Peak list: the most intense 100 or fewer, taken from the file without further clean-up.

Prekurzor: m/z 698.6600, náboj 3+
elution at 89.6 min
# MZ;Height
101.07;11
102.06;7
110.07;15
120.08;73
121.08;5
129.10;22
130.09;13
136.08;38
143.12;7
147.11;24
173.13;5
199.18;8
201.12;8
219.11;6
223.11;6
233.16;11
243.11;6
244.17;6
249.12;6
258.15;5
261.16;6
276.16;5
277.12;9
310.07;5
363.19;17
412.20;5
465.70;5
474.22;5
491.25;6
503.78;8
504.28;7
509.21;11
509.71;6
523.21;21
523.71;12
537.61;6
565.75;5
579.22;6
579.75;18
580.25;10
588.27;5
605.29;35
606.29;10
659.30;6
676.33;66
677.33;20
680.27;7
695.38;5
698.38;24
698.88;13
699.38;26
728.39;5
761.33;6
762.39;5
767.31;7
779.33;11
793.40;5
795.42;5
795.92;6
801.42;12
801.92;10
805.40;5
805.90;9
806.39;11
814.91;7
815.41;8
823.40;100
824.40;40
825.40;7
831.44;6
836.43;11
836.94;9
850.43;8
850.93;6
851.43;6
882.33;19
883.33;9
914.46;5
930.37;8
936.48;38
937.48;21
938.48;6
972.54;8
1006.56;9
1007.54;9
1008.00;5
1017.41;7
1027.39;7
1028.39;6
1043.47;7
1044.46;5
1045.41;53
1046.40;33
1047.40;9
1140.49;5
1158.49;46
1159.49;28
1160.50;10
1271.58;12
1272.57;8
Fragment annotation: 101.07 immonium Q, 102.06 immonium E, 110.07 immonium H, 120.08 immonium F, 121.08 immonium F+i, 129.10 y1-18, 130.09 y1-17, 136.08 immonium Y, 147.11 y1, 173.13 TV-28 internal, 201.12 TV internal, 219.11 FA internal, 233.16 LF-28 internal, 243.11 NQ internal, 258.15 y2-18, 261.16 LF internal, 276.16 y2, 363.19 y3, 412.20 y7^2, 474.22 y4-17, 491.25 y4, 523.21 b9^2, 523.71 b9^2+i, 579.22 b5, 579.75 b10^2, 580.25 b10^2+i, 588.27 y5-17, 605.29 y5, 606.29 y5+i, 659.30 y6-17, 676.33 y6, 677.33 y6+i, 680.27 b6, 761.33 b7-18, 779.33 b7, 823.40 y7, 824.40 y7+i, 825.40 y7+2i, 882.33 b8, 883.33 b8+i, 936.48 y8, 937.48 y8+i, 938.48 y8+2i, 1017.41 a9, 1027.39 b9-18, 1028.39 b9-18+i, 1045.41 b9, 1046.40 b9+i, 1047.40 b9+2i, 1140.49 b10-18, 1158.49 b10, 1159.49 b10+i, 1160.50 b10+2i, 1271.58 b11
Best match: DPNDHTVCYLLFANQSEK (0.99)
Bond coverage: 13 of 17; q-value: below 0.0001; Residues whose order the peaks leave open: D1-H5

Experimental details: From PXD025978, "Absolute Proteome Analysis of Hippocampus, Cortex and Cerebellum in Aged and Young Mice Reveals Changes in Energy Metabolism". This one is from Mus musculus. Recorded for this sample: strain: C57BL/10J; extract: SDS lysate, MED FASP LysC and trypsin digest. Proteolytic enzyme: trypsin. The instrument in this experiment was Q Exactive HF; ions were fragmented by HCD.